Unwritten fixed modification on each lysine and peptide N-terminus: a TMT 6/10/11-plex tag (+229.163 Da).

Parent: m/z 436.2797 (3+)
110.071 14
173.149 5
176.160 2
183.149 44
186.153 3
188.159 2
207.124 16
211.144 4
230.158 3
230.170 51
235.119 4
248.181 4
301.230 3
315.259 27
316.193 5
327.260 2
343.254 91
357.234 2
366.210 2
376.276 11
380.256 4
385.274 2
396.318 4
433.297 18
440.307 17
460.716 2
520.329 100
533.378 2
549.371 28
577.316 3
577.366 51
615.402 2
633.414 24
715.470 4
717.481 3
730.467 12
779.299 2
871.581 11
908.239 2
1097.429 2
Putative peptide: IPHPISGK
Estimated probability: 99%
Modifications: only the fixed ones
Chemical formula: C55[13C]8H105N13[15N]2O14
Bond coverage: 7 of 7
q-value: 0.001
Protein: ADP-ribose pyrophosphatase, mitochondrial (NUDT9, A0A8C0PYS4)
Position in protein: 187-194
Residues whose order the peaks leave open: none
Annotation: y1 at 376.276; y2 at 433.297; y3 at 520.329; y4 at 633.414; y5 at 730.467; b1 at 343.254; b2 at 440.307; b3 at 577.366; y4-H2O at 615.402; a1 at 315.259; a3 at 549.371; int. PI-CO at 183.149; int. PH-CO at 207.124; int. PI at 211.144; int. PH at 235.119; immonium H at 110.071; intact tag at 230.170

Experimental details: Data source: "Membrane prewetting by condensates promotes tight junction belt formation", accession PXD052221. The origin of the sample is Canis lupus familiaris. Time-resolved APEX2 proximity proteomics of ZO-1 in MDCK-II cells after a calcium switch, to follow how tight junction composition changes during belt assembly. Samples are compared with the calcium-depleted state (time zero) using TMT10plex labelling. Sample conditions: strain: MDCK-II. The digesting enzyme was trypsin. Instrument | Orbitrap Fusion Lumos.